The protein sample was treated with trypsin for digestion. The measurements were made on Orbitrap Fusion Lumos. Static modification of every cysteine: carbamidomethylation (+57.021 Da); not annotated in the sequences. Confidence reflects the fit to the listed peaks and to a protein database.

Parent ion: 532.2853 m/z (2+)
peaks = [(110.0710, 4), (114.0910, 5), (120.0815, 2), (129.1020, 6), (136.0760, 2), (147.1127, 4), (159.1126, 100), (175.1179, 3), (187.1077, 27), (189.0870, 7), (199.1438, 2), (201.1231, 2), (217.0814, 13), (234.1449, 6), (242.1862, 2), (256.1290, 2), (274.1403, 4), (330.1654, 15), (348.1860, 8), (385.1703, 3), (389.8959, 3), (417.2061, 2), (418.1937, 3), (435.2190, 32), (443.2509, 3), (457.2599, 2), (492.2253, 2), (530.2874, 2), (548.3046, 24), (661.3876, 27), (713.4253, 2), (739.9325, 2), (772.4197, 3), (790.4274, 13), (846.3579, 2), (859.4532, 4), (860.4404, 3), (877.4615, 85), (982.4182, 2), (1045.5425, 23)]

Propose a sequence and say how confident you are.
{"SVSELLSNSK": "firm"}

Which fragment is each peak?
147.1127 [y(1)], 234.1449 [y(2)], 348.1860 [y(3)], 435.2190 [y(4)], 548.3046 [y(5)], 661.3876 [y(6)], 790.4274 [y(7)], 877.4615 [y(8)], 187.1077 [b(2)], 274.1403 [b(3)], 129.1020 [y(1)-H2O], 417.2061 [y(4)-H2O], 418.1937 [y(4)-NH3], 530.2874 [y(5)-H2O], 772.4197 [y(7)-H2O], 859.4532 [y(8)-H2O], 860.4404 [y(8)-NH3], 256.1290 [b(3)-H2O], 385.1703 [b(4)-H2O], 159.1126 [a(2)], 189.0870 [internal-SE-CO], 201.1231 [internal-LS], 217.0814 [internal-SE], 330.1654 [internal-SEL], 443.2509 [internal-SELL]

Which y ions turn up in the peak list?
y1, y2, y3, y4, y5, y6, y7 and y8.

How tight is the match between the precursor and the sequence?
The computed m/z is 532.2851; the error is therefore +0.3 ppm.

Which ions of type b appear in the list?
b2 and b3.